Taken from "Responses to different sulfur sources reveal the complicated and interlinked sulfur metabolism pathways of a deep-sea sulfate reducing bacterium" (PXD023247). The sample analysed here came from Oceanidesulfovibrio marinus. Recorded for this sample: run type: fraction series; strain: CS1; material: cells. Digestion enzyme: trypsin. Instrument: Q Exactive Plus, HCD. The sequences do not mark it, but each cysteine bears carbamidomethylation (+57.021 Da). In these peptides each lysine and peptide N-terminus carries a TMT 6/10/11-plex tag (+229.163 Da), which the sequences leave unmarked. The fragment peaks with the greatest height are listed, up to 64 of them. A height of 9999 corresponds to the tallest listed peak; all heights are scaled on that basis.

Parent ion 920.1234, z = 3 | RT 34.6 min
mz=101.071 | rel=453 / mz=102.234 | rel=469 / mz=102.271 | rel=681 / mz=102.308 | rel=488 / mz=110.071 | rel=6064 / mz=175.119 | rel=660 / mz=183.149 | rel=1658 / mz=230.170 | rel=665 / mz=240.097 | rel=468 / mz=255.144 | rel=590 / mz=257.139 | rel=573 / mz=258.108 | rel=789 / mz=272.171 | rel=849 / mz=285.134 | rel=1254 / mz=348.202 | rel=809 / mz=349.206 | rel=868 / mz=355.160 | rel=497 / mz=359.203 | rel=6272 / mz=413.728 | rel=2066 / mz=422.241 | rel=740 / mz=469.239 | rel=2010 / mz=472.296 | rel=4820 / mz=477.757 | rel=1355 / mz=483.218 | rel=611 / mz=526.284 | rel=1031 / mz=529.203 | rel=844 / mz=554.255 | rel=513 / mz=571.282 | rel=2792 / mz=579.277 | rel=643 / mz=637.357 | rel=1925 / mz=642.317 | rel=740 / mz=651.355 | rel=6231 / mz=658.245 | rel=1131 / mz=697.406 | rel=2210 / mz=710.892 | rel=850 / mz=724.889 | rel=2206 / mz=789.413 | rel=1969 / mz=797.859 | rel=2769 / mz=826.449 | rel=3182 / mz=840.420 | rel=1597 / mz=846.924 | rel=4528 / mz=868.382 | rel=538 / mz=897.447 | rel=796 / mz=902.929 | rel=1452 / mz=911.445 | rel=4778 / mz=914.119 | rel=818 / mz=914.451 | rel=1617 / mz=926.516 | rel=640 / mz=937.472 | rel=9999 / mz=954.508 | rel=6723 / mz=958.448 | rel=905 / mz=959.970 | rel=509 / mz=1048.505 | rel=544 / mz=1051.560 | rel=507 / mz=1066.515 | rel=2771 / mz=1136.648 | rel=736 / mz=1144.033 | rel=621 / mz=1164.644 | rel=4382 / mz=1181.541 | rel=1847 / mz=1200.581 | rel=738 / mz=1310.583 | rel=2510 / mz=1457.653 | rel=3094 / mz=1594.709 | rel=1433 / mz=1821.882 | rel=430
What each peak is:
175.119  y1 +R
272.171  y2 +P
359.203  y3 +S
571.282  y5 +PD
642.317  y6 +A
840.420  y8 +PT
937.472  y9 +P
469.239  y9²⁺
1066.515  y10 +E
1181.541  y11 +D
1310.583  y12 +E
1457.653  y13 +F
1594.709  y14 +H
797.859  y14²⁺
902.929  y16²⁺ +PI
1144.033  y20²⁺
472.296  b2 +EL
697.406  b4 +PQ
826.449  b5 +E
954.508  b6 +Q
1051.560  b7 +P
1164.644  b8 +I
651.355  b9²⁺ +H
724.889  b10²⁺ +F
789.413  b11²⁺ +E
846.924  b12²⁺ +D
1821.882  b13 +E
911.445  b13²⁺
959.970  b14²⁺ +P
1200.581  b19²⁺
255.144  y2-NH3
554.255  y5-NH3
1048.505  y10-H2O
958.448  y17-NH3²⁺
926.516  a6
1136.648  a8
914.119  prec-H2O³⁺
914.451  prec-NH3³⁺
240.097  internal QE-H2O
257.139  internal HF-CO
258.108  internal QE
285.134  internal HF
348.202  internal PIH
355.160  internal PQE
483.218  internal PQEQ
529.203  internal HFED
579.277  internal PPTAPD
101.071  imm Q
110.071  imm H
230.170  tag ion
Peptide: ELPQEQPIHFEDEPPTAPDSPR [0.98]
Modifications: only the fixed ones
Intensity explained: 88%
Cleavages seen: 17 of 21
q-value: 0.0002
Protein's organism: Oceanidesulfovibrio marinus
Residues whose order the peaks leave open: E1-L2, P3-Q4, P15-T16, P18-D19